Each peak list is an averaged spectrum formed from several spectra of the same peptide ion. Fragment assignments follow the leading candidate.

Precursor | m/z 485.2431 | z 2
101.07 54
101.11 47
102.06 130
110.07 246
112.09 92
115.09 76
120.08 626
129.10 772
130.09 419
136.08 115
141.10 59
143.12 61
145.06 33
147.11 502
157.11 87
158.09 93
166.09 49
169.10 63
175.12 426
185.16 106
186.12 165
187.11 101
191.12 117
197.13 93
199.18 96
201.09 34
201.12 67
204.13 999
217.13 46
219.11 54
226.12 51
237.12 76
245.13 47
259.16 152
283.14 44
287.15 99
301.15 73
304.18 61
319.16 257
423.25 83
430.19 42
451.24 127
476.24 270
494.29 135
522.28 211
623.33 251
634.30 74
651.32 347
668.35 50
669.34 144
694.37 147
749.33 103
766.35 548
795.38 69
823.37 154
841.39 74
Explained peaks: 147.11 -> y_1 +K, 204.13 -> y_2 +G, 319.16 -> y_3 +N(deam), 304.18 -> b_2 +RF, 451.24 -> b_3 +F, 522.28 -> b_4 +A, 651.32 -> b_5 +E, 766.35 -> b_6 +N(deam), 823.37 -> b_7 +G, 129.10 -> y_1-H2O, 130.09 -> y_1-NH3, 186.12 -> y_2-H2O, 187.11 -> y_2-NH3, 301.15 -> y_3-H2O, 430.19 -> y_4-H2O, 287.15 -> b_2-NH3, 634.30 -> b_5-NH3, 749.33 -> b_6-NH3, 423.25 -> a_3, 494.29 -> a_4, 623.33 -> a_5, 795.38 -> a_7, 476.24 -> precursor-H2O++, 191.12 -> int FA-CO, 201.09 -> int AE, 219.11 -> int FA, 101.11 -> imm(K), 102.06 -> imm(E), 112.09 -> imm(R-NH3), 120.08 -> imm(F)
Assignment: RFFAEN(deam)GK (0.99)
Molecular formula: C44H64N12O13
Intensity explained: 73%
Bond coverage: 6 of 7
Taxon: Escherichia coli
Order not shown by the fragments: R1-F2

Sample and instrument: Material from Escherichia coli was analysed. The technique used to fragment the peptides was HCD.